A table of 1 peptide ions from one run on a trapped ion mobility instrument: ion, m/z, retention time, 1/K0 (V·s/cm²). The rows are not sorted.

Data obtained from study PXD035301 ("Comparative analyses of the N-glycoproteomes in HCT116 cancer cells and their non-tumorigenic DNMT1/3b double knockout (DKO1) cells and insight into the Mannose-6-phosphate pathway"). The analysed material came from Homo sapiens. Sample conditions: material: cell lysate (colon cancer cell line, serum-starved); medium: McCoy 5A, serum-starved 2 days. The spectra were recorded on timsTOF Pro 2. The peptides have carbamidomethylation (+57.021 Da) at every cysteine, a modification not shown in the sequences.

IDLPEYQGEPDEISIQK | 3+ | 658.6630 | 35.5 min | 0.926